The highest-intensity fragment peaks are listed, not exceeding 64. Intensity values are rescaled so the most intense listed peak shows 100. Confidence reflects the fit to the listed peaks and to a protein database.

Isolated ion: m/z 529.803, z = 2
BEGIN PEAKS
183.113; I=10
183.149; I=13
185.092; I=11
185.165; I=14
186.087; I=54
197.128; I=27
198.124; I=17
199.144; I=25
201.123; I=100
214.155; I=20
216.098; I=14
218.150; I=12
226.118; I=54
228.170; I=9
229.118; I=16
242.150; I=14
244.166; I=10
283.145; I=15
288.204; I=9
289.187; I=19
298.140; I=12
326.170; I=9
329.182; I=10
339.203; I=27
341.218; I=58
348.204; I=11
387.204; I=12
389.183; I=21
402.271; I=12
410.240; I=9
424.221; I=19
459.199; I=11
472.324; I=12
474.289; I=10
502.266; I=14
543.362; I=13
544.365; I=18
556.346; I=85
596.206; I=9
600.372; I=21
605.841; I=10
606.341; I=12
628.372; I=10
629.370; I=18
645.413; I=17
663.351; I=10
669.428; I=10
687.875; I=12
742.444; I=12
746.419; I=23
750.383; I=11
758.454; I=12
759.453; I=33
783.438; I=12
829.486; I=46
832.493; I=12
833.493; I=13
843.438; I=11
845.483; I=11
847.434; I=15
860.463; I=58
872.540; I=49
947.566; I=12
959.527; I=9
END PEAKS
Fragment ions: 218.150 = y2 +AK; 289.187 = y3 +A; 402.271 = y4 +I; 746.419 = y7 +TGW; 860.463 = y8 +N; 959.527 = y9 +V; 199.144 = b2 +VV; 201.123 = y2-NH3; 843.438 = y8-NH3; 459.199 = int NTGW
Interpretation: VVNTGWIAAK (0.99)
Chemical formula: C49H79N13O13
Monoisotopic mass: 1057.5920 Da
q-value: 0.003
From protein: Calcineurin-like phosphoesterase domain-containing protein (CT0725, Q8KEG4)
Position in protein: 445-454
Protein's organism: Chlorobaculum tepidum
Observed mass: 1057.591 Da
Order not fixed by the main ion series: T4-W6, A9-K10

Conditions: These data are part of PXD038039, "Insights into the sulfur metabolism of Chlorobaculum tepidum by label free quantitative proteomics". Derived from Chlorobaculum tepidum TLS. Experimental condition: material: extracellular sulfur globules; time: 20 hours post incubation. The digest was prepared with trypsin. Fragmentation: HCD.